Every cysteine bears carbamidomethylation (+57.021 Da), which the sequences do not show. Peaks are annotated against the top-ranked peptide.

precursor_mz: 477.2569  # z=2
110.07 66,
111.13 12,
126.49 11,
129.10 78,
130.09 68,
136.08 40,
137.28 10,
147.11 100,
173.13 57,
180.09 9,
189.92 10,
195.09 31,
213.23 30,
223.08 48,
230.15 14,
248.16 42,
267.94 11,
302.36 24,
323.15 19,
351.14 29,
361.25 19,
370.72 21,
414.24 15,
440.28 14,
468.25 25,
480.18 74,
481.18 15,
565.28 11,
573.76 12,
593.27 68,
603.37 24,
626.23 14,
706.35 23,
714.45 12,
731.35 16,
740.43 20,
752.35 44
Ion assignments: {"imm. H": 110.07, "y1-H2O": 129.10, "y1-NH3": 130.09, "y1": 147.11, "y2-H2O": 230.15, "y2": 248.16, "a3": 323.15, "b3": 351.14, "y3": 361.25, "y6++": 370.72, "p-H2O++": 468.25, "b4": 480.18, "b5": 593.27, "b6": 706.35, "y6": 740.43}
Best hit: [+27.9949]-NAHEILTK
Conf.: very likely
PTMs: formylation on the N-terminus
Theoretical neutral mass: 952.4978 Da
Precursor error: +1.5 ppm
Backbone bonds with an ion: 6 of 7
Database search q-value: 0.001
Protein: UPF0674 endoplasmic reticulum membrane protein YNR021W (YNR021W, P53723)
Location: 183-190
Organism: Saccharomyces cerevisiae

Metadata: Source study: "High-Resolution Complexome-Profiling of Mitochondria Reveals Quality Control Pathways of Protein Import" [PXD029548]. The origin of the sample is Saccharomyces cerevisiae. Mitochondria (1 mg) isolated by differential centrifugation, solubilised in 1% digitonin, separated by blue native gradient PAGE, cryo-sliced (300 µm); slices digested and analysed by LC-MS/MS on an Orbitrap Exploris 480. Sample details: material: isolated mitochondria; extract: digitonin-solubilised protein complexes, blue native gel slice; fraction: gel slice 113. Proteolytic enzyme: trypsin. Spectra were acquired on Orbitrap Exploris 480.